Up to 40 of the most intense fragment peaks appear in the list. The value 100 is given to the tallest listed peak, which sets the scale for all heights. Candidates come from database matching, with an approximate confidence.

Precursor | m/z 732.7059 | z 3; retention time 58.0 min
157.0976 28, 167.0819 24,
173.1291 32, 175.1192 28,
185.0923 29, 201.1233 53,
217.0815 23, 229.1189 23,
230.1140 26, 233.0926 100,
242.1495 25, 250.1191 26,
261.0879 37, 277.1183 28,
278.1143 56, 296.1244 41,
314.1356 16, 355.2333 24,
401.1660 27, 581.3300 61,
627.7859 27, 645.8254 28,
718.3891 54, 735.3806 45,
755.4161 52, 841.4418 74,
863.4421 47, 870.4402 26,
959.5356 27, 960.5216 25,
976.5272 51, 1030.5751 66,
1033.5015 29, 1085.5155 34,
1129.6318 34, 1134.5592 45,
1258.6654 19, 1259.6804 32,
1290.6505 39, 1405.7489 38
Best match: YNPSESLFEVAQIHSLSFK - 0.90
Modifications: none
Calculated mass: 2195.0899 Da
Precursor mass error: +2.7 ppm
Bond coverage: 8 of 18
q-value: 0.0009
Species: Mus musculus
Assigned peaks: {"581.3300": "y5", "718.3891": "y6", "959.5356": "y8", "1030.5751": "y9", "1129.6318": "y10", "1258.6654": "y11", "1405.7489": "y12", "278.1143": "b2", "261.0879": "b2-NH3", "250.1191": "a2", "296.1244": "int PSE-H2O", "314.1356": "int PSE", "401.1660": "int PSES"}

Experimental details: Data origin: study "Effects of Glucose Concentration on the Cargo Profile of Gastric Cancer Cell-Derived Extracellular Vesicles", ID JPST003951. Sample from Mus musculus. Recorded for this sample: strain: GAN-KP gastric cancer cells; material: extracellular vesicles from conditioned medium. The digest was prepared with trypsin. The instrument used was Q Exactive.